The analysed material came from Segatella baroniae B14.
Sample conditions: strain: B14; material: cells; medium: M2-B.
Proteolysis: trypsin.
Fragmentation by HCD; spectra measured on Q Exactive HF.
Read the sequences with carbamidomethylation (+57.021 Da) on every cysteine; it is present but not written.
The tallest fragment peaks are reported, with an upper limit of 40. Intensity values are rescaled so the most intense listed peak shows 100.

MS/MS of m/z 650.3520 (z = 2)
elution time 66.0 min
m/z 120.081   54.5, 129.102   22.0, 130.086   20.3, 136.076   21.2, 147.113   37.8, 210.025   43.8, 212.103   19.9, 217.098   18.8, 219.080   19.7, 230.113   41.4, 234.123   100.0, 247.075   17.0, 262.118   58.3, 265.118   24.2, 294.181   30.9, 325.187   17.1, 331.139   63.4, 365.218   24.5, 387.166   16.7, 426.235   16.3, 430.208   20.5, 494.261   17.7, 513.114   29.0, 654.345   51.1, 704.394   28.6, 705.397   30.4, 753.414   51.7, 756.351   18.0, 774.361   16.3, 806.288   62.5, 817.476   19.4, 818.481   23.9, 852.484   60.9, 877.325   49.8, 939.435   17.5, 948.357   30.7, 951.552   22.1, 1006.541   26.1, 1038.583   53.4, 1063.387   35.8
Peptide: NFSVVVGSYSLK, probability 99%
Chemical formula: C60H94N14O18
Intensity explained: 48%
Bond coverage: 6 of 11
Source protein: Putative lipoprotein (PBR_1365, D8DUP2)
Location: 90-101
Taxon: Segatella baroniae
Residues the ladder does not order: N1-F2, G7-L11
Labelled peaks:
| m/z | ion |
|---|---|
| 120.081 | imm(F) |
| 129.102 | y1-H2O+ |
| 130.086 | y1-NH3+ |
| 136.076 | imm(Y) |
| 147.113 | y1+ |
| 234.123 | a2+ |
| 262.118 | b2+ |
| 331.139 | b3-H2O+ |
| 430.208 | b4-H2O+ |
| 654.345 | y6+ |
| 753.414 | y7+ |
| 852.484 | y8+ |
| 951.552 | y9+ |
| 1038.583 | y10+ |